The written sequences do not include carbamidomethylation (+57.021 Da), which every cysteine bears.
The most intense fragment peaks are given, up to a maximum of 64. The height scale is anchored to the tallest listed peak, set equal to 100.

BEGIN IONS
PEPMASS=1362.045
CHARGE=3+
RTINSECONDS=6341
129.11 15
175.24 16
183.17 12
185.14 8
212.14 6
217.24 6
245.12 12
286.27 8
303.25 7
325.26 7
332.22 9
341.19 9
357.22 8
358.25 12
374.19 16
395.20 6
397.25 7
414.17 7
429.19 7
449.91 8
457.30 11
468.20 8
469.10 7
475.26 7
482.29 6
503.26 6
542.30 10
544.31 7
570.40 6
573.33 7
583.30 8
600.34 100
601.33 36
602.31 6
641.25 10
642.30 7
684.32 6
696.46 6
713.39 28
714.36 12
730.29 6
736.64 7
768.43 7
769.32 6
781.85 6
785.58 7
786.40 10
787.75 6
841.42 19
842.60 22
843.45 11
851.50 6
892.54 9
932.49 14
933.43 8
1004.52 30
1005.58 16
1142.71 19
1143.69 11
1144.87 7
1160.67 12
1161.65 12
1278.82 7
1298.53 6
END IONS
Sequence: KISIGGQTFPLPSPFLVMATQNPIEQEGVYQLPEAQR [0.90]
Mods: none
Formula: C185H291N47O55S
Monoisotopic mass: 4083.1139 Da
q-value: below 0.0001
Explained peaks: y1 (175.24) | y2 (303.25) | y3-NH3 or y6(2+) (357.22) | y3 (374.19) | b5-NH3 (482.29) | y4 (503.26) | y5-NH3 (583.30) | y5 (600.34) | y5 isotope (601.33) | b7 (684.32) | y6-NH3 (696.46) | y6 (713.39) | y6 isotope (714.36) | b8-NH3 (768.43) | b8 (785.58) | b15(2+) (786.40) | y7 (841.42) | b16(2+) (842.60) | b9 (932.49) | b9 isotope (933.43) | y8 (1004.52) | y8 isotope (1005.58) | b11 (1142.71) | b11 isotope (1143.69) | y10 (1160.67)

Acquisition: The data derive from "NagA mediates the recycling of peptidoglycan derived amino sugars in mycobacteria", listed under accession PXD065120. The biological source of the sample is Mycolicibacterium smegmatis. Digestion of the proteins employed trypsin. Instrument of acquisition: Orbitrap Fusion. Fragment m/z values are accurate only to about 0.5.